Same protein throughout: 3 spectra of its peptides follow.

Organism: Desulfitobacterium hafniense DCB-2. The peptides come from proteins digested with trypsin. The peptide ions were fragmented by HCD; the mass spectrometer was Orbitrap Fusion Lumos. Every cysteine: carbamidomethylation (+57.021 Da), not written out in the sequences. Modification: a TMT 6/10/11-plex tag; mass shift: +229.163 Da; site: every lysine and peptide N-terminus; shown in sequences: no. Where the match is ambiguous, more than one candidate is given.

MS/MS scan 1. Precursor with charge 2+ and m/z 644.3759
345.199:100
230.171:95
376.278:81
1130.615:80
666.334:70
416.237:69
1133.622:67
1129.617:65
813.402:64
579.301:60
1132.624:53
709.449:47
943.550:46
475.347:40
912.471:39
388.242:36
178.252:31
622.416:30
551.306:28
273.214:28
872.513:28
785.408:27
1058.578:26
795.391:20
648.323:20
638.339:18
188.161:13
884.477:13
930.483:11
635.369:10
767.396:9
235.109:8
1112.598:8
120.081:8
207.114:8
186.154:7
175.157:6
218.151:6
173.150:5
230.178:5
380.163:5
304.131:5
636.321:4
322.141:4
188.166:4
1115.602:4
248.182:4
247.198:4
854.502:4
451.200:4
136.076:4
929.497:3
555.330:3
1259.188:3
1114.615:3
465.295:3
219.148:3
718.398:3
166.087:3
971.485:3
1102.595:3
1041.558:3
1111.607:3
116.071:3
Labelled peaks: 376.278 y1, 475.347 y2, 622.416 y3, 709.449 y4, 872.513 y5, 943.550 y6, 345.199 b1, 416.237 b2, 579.301 b3, 666.334 b4, 813.402 b5, 912.471 b6, 854.502 y5-H2O, 648.323 b4-H2O, 795.391 b5-H2O, 388.242 a2, 551.306 a3, 638.339 a4, 785.408 a5, 884.477 a6, 635.369 p-H2O(2+), 207.114 int AY-CO, 235.109 int AY, 304.131 int AYS-H2O, 322.141 int AYS, 120.081 immonium F, 136.076 immonium Y, 230.171 intact tag
Top candidate: DAYSFVK
Match probability: 99%

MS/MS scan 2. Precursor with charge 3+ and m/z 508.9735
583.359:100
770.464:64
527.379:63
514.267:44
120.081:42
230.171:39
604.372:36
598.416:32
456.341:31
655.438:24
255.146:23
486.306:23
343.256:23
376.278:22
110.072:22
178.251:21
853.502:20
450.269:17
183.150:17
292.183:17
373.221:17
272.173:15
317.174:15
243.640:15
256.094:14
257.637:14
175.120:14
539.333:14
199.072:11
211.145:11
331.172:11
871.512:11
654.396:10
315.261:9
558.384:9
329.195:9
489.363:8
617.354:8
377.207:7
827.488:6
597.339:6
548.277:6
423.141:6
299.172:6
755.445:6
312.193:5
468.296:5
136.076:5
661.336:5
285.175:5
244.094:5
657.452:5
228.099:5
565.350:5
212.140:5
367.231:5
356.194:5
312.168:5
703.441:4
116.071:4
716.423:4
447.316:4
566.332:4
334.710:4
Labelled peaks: 175.120 y1, 272.173 y2, 373.221 y3, 486.306 y4, 583.359 y5, 292.183 y5(2+), 654.396 y6, 755.445 y7, 343.256 b1, 456.341 b2, 527.379 b3, 598.416 b4, 655.438 b5, 770.464 b6, 871.512 b7, 255.146 y2-NH3, 356.194 y3-NH3, 468.296 y4-H2O, 565.350 y5-H2O, 566.332 y5-NH3, 853.502 b7-H2O, 315.261 a1, 183.150 int PL-CO, 211.145 int PL, 244.094 int AGD, 312.193 int PLT, 230.171 intact tag
Top candidate: LIAAGDTAPLTPR
Match probability: 99%

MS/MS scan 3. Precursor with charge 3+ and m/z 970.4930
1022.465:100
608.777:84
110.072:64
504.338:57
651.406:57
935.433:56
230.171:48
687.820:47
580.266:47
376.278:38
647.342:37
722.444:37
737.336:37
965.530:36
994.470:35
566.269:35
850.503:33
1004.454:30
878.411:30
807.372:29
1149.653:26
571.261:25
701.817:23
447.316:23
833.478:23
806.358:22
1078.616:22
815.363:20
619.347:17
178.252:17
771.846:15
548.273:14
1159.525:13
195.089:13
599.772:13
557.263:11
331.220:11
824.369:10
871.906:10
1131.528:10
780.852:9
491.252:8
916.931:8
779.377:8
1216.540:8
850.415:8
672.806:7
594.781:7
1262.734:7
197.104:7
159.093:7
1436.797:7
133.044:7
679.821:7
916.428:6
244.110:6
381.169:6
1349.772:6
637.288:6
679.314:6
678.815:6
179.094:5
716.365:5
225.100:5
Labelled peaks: 376.278 y1, 447.316 y2, 504.338 y3, 651.406 y4, 722.444 y5, 850.503 y6, 965.530 y7, 1078.616 y8, 1149.653 y9, 1262.734 y10, 1349.772 y11, 1436.797 y12, 331.220 b1, 491.252 b2, 548.273 b3, 647.342 b4, 807.372 b5, 878.411 b6, 935.433 b7, 1022.465 b8, 1159.525 b9, 580.266 b9(2+), 1216.540 b10, 608.777 b10(2+), 701.817 b11(2+), 737.336 b12(2+), 780.852 b13(2+), 824.369 b14(2+), 916.428 b16(2+), 833.478 y6-NH3, 1004.454 b8-H2O, 571.261 b9-H2O(2+), 599.772 b10-H2O(2+), 771.846 b13-H2O(2+), 815.363 b14-H2O(2+), 871.906 b15-H2O(2+), 619.347 a4, 779.377 a5, 850.415 a6, 994.470 a8, 1131.528 a9, 195.089 int HG, 197.104 int SH-CO, 225.100 int SH, 244.110 int GW, 381.169 int HGW, 110.072 immonium H, 133.044 immonium C(cam), 159.093 immonium W, 230.171 intact tag, 916.931 b16(2+) 13C
Top candidate: TCGVCAGSHGWASSLALDQAFGAK
Match probability: 99%

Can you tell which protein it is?
Hydrogen:quinone oxidoreductase (Dhaf_2742, B8FWF6).

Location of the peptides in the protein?
TCGVCAGSHGWASSLALDQAFGAK (59-82), LIAAGDTAPLTPR (141-153), DAYSFVK (329-335).

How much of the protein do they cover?
Covered residues: 44/518 (8%).